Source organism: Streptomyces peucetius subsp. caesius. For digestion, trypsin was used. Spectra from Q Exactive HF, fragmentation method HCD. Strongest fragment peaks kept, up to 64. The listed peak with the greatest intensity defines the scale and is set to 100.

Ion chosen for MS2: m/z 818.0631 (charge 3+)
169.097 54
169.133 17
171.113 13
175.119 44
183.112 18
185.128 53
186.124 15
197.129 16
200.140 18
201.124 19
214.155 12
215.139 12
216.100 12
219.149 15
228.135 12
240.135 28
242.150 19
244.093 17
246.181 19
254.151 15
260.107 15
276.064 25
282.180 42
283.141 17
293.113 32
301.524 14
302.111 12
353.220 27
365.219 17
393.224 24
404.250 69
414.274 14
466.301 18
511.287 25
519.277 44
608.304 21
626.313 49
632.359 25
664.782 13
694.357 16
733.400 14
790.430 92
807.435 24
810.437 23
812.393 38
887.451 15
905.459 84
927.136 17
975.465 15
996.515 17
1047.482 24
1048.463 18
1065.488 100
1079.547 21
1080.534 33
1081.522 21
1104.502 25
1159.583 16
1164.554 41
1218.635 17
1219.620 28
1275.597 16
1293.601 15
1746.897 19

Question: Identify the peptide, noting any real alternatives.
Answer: LAPALTGADWYEVC(cam)DGTIDSAVK (confidence 99%)

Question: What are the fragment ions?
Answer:
* 246.181 = y(2) +VK
* 404.250 = y(4) +SA
* 519.277 = y(5) +D
* 632.359 = y(6) +I
* 733.400 = y(7) +T
* 790.430 = y(8) +G
* 905.459 = y(9) +D
* 1065.488 = y(10) +C(cam)
* 1164.554 = y(11) +V
* 1293.601 = y(12) +E
* 185.128 = b(2) +LA
* 282.180 = b(3) +P
* 353.220 = b(4) +A
* 466.301 = b(5) +L
* 810.437 = b(9)
* 996.515 = b(10) +W
* 1159.583 = b(11) +Y
* 887.451 = y(9)-H2O
* 1047.482 = y(10)-H2O
* 1048.463 = y(10)-NH3
* 1275.597 = y(12)-H2O
* 812.393 = precursor-NH3+++
* 169.097 = AP internal
* 171.113 = AV internal
* 197.129 = LT-H2O internal
* 215.139 = LT internal
* 240.135 = APA internal
* 244.093 = GAD internal
* 260.107 = VC(cam) internal
* 276.064 = C(cam)D internal
* 293.113 = YE internal
* 302.111 = DW internal
* 511.287 = PALTGA internal

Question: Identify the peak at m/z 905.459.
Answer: The ion y(9) accounts for m/z 905.459: the last 9 residues (DGTIDSAVK), charge 1+.

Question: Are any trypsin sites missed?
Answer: There are none.

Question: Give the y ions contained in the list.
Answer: y2, y4, y5, y6, y7, y8, y9, y10, y11 and y12.